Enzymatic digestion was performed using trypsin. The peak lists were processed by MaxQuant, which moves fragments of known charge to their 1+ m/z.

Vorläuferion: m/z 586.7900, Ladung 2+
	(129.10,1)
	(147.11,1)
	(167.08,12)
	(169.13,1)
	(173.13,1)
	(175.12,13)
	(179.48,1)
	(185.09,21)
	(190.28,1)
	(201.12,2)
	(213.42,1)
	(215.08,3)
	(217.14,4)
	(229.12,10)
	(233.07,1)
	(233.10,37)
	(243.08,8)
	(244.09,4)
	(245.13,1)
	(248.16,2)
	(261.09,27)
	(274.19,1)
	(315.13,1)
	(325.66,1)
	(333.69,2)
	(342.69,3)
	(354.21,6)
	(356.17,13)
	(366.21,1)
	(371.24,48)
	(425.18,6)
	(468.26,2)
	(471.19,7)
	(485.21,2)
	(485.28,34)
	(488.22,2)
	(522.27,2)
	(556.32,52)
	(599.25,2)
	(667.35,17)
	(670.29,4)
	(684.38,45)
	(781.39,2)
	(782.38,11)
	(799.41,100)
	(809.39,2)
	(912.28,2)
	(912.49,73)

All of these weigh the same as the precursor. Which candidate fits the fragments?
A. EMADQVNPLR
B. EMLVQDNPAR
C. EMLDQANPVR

Option: C; peptide: EMLDQANPVR.

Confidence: 99%
Fragment assignments: y1 175.12, internal-LD-CO 201.12, internal-LD 229.12, a2 233.10, b2-H2O 243.08, internal-DQ 244.09, b2 261.09, y2 274.19, internal-DQA 315.13, y6(2+) 342.69, y3-NH3 354.21, b3-H2O 356.17, y3 371.24, y4-NH3 468.26, b4-H2O 471.19, y4 485.28, internal-MLDQ 488.22, y9(2+) 522.27, y5 556.32, b5-H2O 599.25, y6-NH3 667.35, b6-H2O 670.29, y6 684.38, y7-H2O 781.39, y7-NH3 782.38, y7 799.41, y8 912.49